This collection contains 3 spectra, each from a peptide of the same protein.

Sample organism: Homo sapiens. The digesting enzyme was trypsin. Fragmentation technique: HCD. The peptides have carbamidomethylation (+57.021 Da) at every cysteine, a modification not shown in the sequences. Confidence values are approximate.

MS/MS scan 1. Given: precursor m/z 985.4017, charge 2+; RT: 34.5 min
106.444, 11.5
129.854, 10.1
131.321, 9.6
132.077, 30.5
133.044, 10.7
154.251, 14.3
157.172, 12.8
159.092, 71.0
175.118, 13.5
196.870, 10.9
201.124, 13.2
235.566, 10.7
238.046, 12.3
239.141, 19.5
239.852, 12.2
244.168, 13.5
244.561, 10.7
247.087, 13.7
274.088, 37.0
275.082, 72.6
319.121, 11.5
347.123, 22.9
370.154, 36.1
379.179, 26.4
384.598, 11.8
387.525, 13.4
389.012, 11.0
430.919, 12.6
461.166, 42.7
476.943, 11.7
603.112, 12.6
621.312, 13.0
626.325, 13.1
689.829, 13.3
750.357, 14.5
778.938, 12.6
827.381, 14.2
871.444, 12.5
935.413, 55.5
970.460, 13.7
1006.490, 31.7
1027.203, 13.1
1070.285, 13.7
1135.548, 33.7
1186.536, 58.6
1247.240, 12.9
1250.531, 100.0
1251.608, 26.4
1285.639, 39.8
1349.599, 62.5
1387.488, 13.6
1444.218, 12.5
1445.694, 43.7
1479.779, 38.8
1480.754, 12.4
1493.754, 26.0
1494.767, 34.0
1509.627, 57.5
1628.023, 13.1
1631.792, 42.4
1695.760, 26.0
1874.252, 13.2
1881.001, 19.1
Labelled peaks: [(175.118, "y1 +R"), (379.179, "y3 +GM(ox)"), (621.312, "y5 +LE"), (750.357, "y6 +E"), (935.413, "y8 +GQ"), (1250.531, "y11 +DEA"), (1349.599, "y12 +V"), (1509.627, "y13 +C"), (275.082, "b2 +NC"), (461.166, "b3 +W"), (1186.536, "y11-CH4SO"), (247.087, "a2"), (133.044, "Imm-C(cam)"), (159.092, "Imm-W")]
Match: NCWCVDEAGQELEGM(ox)R
Est. probability: 0.99

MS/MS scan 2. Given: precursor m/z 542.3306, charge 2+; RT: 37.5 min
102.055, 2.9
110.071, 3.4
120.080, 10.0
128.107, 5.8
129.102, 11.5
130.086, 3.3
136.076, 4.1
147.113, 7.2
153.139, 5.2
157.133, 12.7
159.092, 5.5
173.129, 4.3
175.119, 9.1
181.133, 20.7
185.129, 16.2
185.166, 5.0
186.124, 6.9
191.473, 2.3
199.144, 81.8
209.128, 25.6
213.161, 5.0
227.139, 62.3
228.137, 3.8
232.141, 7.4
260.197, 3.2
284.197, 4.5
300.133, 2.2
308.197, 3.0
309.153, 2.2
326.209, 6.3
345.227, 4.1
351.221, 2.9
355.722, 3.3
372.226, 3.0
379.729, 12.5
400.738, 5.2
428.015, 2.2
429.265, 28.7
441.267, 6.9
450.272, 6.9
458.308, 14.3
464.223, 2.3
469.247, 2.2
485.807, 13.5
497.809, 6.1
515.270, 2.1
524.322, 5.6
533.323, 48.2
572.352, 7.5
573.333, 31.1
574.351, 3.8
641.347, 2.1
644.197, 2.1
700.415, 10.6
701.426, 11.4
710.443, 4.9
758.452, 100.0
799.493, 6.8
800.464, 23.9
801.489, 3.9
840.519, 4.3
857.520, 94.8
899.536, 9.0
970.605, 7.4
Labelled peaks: [(175.119, "y1 +R"), (232.141, "y2 +G"), (345.227, "y3 +L"), (458.308, "y4 +L"), (573.333, "y5 +D"), (701.426, "y6 +K"), (351.221, "y6(2+)"), (758.452, "y7 +G"), (379.729, "y7(2+)"), (857.520, "y8 +V"), (429.265, "y8(2+)"), (970.605, "y9 +L"), (485.807, "y9(2+)"), (227.139, "b2 +(ac)-AL"), (326.209, "b3 +V"), (209.128, "b2-H2O"), (308.197, "b3-H2O"), (199.144, "a2"), (533.323, "parent-H2O(2+)"), (185.166, "internal LV-CO"), (186.124, "internal GK"), (213.161, "internal LV"), (284.197, "internal LLG")]
Match: (ac)-ALVGKDLLGR
Est. probability: 0.99

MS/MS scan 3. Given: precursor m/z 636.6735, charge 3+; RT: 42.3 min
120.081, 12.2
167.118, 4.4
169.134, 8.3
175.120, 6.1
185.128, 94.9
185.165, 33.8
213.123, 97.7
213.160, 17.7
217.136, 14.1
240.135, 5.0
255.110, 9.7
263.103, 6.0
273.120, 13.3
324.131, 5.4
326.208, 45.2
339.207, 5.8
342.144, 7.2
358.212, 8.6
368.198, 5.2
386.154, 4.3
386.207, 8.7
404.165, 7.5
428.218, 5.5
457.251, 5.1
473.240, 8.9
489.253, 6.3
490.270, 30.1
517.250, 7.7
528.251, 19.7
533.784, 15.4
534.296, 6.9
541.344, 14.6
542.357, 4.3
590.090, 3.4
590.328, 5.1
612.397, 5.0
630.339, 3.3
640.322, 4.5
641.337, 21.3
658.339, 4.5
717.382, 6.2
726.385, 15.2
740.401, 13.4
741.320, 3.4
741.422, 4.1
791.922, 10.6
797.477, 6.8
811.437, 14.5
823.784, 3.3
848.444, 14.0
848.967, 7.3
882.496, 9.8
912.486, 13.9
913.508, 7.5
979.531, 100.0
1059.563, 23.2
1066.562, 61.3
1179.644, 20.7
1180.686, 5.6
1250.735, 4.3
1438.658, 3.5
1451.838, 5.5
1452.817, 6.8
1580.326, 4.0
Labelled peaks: [(175.120, "y1 +R"), (528.251, "y4 +SHE"), (641.337, "y5 +I"), (740.401, "y6 +V"), (811.437, "y7 +A"), (979.531, "y9 +PA"), (490.270, "y9(2+)"), (1066.562, "y10 +S"), (533.784, "y10(2+)"), (1179.644, "y11 +L"), (590.328, "y11(2+)"), (726.385, "y15(2+)"), (848.444, "y17(2+) +LM"), (213.123, "b2 +(ac)-AV"), (326.208, "b3 +L"), (457.251, "b4 +M"), (717.382, "y15-H2O(2+)"), (640.322, "b7-H2O"), (185.128, "a2"), (185.165, "internal VL-CO"), (213.160, "internal VL"), (240.135, "internal PAA"), (273.120, "internal GGSA")]
Match: (ac)-AVLMGGSALSPAAVISHER
Est. probability: 0.99

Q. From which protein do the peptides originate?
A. Thyroglobulin (TG, P01266).